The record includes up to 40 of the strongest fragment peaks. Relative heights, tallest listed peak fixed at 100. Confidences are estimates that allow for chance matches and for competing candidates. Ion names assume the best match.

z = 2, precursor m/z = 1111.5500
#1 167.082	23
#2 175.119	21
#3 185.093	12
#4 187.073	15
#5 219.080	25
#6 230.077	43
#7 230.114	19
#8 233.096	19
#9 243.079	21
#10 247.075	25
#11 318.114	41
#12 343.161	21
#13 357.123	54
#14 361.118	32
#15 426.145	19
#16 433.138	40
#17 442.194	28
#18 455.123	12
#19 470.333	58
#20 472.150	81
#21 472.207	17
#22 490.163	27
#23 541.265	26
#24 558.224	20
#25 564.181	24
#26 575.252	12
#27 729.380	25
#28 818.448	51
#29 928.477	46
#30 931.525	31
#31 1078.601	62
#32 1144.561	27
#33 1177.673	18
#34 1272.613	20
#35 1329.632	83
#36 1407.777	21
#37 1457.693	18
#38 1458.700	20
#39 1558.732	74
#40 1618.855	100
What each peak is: a(2) at 233.096 | b(2)-18 at 243.079 | int NDL at 343.161 | b(3)-18 at 357.123 | int MND at 361.118 | int PDTQ at 442.194 | y(4) at 470.333 | b(4)-18 at 472.150 | b(4) at 490.163 | int PDTQV at 541.265 | y(7) at 818.448 | y(8) at 931.525 | y(9) at 1078.601 | y(10) at 1177.673 | y(14) at 1618.855
Proposed peptide: EMNDLPDTQVFIC[Carbamidomethyl]TSPLLK with an M+1 precursor
How sure: 0.90
Elemental formula: C97H157N23O32S2
Bond coverage: 7 of 18
Protein: 5'(3')-deoxyribonucleotidase, cytosolic type (NT5C, Q8TCD5)
Protein's organism: Homo sapiens
Precursor neutral mass: 2221.085 Da (M+1 peak)
Residues the ladder does not order: E1-D4, P6-Q9, C13-S15, P16-K19

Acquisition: In terms of species, the sample is from Homo sapiens. Recorded for this sample: material: colon mucosa biopsy (sigmoid); clinical group: healthy control; method: nanoLC C18, Q Exactive Plus, positive DDA, label-free. The proteins underwent trypsin digestion. Fragmentation was carried out by HCD.